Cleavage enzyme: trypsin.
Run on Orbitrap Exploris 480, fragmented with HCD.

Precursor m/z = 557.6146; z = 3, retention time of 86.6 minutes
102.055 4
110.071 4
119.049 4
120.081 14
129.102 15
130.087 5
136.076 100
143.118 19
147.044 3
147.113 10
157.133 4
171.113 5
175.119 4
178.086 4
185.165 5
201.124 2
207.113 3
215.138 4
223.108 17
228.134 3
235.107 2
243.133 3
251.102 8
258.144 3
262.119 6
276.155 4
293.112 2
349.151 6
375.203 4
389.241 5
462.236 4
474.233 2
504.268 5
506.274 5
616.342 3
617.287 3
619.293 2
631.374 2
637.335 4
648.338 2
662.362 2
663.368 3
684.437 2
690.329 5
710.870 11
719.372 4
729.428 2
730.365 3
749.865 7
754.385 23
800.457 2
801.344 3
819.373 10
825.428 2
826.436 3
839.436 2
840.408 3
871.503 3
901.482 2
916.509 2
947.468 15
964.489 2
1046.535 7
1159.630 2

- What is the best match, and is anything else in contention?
  * YSFNLVKEADDLEK (99%)

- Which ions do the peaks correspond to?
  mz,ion
136.076,Imm-Y
754.385,y13^2
223.108,a2
129.102,y1-18
947.468,y8
120.081,Imm-F
710.870,y12^2
819.373,y7
147.113,y1
251.102,b2
1046.535,y9
262.119,int. FN
349.151,int. SFN
504.268,y4
389.241,y3
690.329,y6
130.087,y1-17
637.335,y11^2
276.155,y2
462.236,int. SFNL
375.203,int. FNL
102.055,Imm-E
215.138,int. LE-28
207.113,int. SF-28
258.144,y2-18
228.134,int. NL
243.133,int. LE
474.233,y8^2
1159.630,y10
619.293,y5
235.107,int. SF

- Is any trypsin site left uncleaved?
  Missed cleavages: 1; C-terminal to K7.

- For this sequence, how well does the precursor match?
  Calculated m/z 557.6139 implies an error of +1.2 ppm.